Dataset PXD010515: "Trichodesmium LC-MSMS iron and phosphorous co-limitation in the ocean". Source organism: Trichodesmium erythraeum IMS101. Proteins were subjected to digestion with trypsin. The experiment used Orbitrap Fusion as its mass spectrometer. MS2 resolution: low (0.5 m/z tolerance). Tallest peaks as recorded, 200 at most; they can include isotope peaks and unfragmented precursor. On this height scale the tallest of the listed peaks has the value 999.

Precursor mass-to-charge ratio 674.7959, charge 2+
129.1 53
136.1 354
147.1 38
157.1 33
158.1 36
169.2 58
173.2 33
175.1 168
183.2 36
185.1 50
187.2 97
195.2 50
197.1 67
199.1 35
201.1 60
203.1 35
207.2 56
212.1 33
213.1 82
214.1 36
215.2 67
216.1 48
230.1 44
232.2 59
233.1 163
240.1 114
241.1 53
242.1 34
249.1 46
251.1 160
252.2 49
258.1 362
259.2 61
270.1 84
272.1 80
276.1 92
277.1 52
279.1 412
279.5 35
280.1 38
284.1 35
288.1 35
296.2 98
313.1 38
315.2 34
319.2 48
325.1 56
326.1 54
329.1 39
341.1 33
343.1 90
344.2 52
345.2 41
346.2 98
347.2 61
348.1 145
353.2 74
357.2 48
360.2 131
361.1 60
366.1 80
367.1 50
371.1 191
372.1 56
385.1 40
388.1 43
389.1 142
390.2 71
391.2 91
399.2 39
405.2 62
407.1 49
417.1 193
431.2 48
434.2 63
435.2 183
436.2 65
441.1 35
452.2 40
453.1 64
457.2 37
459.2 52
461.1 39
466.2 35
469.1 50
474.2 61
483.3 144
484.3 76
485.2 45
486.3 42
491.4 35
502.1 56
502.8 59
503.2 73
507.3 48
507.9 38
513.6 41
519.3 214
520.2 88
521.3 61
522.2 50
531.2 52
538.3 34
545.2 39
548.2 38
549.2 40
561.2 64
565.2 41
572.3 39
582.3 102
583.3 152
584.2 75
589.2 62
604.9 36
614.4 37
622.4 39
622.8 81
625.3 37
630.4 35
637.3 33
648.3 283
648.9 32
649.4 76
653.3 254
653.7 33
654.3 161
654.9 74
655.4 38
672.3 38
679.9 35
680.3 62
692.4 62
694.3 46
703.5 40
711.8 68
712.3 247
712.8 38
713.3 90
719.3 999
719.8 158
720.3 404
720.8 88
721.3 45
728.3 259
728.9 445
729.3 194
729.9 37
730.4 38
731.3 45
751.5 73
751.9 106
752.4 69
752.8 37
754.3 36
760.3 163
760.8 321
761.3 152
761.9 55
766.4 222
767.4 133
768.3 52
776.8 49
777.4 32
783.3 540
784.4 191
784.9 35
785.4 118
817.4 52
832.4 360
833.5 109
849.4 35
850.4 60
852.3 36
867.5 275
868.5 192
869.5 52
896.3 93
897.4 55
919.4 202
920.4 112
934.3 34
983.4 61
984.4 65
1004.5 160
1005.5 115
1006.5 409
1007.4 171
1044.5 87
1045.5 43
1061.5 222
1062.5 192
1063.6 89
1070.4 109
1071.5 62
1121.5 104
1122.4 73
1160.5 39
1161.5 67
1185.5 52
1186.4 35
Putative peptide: YDSSIAENFM(ox)R (0.99)
Modified residues: oxidation on M10; Elemental formula: C57H85N15O21S; Precursor error: +0.5 ppm; Share of listed intensity explained: 18%; Bonds covered: 9 of 10; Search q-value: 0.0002; Source protein: Mo-dependent nitrogenase-like (Tery_4114, Q10XA2); Residues: 70-80; Protein's organism: Trichodesmium erythraeum
Explained peaks:
| m/z | ion |
|---|---|
| 175.1 | y1 |
| 469.1 | y3 |
| 583.3 | y4 |
| 712.3 | y5 |
| 783.3 | y6 |
| 896.3 | y7 |
| 983.4 | y8 |
| 1070.4 | y9 |
| 1185.5 | y10 |
| 279.1 | b2 |
| 366.1 | b3 |
| 453.1 | b4 |
| 637.3 | b6 |
| 766.4 | b7 |
| 348.1 | b3-H2O |
| 435.2 | b4-H2O |
| 548.2 | b5-H2O |
| 251.1 | a2 |
| 436.2 | b4-H2O M+1 |
| 584.2 | y4 M+1 |
| 767.4 | b7 M+1 |
| 784.4 | y6 M+1 |
| 897.4 | y7 M+1 |
| 1071.5 | y9 M+1 |
| 1186.4 | y10 M+1 |